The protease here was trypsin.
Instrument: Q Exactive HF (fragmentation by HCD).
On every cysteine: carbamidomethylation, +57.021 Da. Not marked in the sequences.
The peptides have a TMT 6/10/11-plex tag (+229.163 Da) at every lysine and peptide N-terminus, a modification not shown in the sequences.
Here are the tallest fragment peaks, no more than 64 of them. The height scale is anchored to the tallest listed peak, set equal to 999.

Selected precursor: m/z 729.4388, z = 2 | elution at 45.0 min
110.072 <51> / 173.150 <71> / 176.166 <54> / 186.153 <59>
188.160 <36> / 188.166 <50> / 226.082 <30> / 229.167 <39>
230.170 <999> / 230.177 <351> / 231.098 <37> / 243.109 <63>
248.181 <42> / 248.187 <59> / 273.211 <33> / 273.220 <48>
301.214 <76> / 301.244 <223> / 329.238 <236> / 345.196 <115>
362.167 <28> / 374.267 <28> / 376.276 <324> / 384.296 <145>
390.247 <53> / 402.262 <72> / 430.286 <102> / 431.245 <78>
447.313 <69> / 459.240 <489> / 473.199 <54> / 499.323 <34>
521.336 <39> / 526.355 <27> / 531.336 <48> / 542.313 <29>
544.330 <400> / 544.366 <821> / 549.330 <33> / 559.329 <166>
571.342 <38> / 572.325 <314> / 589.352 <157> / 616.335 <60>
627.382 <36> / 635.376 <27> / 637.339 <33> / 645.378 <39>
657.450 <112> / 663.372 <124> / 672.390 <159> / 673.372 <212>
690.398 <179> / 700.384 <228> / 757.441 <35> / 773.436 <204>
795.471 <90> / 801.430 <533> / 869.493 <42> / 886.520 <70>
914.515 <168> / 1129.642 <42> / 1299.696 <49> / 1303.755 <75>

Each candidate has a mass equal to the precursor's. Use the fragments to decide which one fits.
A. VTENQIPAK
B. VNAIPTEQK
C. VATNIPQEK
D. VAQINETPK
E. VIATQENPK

Selected: A, VTENQIPAK. Matching b and y ions: 11 for A, 3 for B, 3 for C, 3 for D and 3 for E.

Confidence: 0.99
Fragment ions: tag ion at 230.170 | a1+ at 301.244 | b1+ at 329.238 | y1+ at 376.276 | b2+ at 430.286 | y2+ at 447.313 | internal TENQ at 473.199 | y3-H2O+ at 526.355 | a3+ at 531.336 | y3+ at 544.366 | b3+ at 559.329 | a4+ at 645.378 | y4+ at 657.450 | b4+ at 673.372 | a5+ at 773.436 | b5+ at 801.430 | a6+ at 886.520 | b6+ at 914.515 | y8+ at 1129.642